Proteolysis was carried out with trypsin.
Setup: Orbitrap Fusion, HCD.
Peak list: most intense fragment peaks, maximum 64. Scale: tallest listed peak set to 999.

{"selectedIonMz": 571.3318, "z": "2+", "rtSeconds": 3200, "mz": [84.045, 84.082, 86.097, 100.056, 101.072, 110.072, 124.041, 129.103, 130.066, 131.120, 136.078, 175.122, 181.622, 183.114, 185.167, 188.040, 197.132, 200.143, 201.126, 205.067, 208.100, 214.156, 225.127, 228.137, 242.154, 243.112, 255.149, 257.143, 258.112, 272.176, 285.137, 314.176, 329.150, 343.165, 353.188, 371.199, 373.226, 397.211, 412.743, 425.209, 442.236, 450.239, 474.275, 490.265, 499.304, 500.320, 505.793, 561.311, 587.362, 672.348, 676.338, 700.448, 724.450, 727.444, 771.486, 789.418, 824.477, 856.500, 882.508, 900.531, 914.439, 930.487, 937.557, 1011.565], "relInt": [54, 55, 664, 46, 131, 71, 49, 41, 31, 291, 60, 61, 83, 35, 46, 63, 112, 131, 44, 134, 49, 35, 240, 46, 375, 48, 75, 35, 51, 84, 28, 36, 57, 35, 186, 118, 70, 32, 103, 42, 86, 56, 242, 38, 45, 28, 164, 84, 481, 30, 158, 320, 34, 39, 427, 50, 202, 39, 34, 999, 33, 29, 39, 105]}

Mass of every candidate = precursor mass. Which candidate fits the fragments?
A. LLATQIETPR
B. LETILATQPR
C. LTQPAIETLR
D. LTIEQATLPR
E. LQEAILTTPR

Answer: E (LQEAILTTPR).

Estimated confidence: 99%
Ion assignments: 175.122 -> y1 | 272.176 -> y2 | 373.226 -> y3 | 474.275 -> y4 | 587.362 -> y5 | 700.448 -> y6 | 771.486 -> y7 | 900.531 -> y8 | 242.154 -> b2 | 371.199 -> b3 | 442.236 -> b4 | 255.149 -> y2-NH3 | 1011.565 -> y9-NH3 | 505.793 -> y9-H2O++ | 225.127 -> b2-NH3 | 353.188 -> b3-H2O | 425.209 -> b4-NH3 | 214.156 -> a2 | 258.112 -> internal QE | 314.176 -> internal EAI | 329.150 -> internal QEA | 84.045 -> immonium E-H2O | 86.097 -> immonium L/I | 101.072 -> immonium Q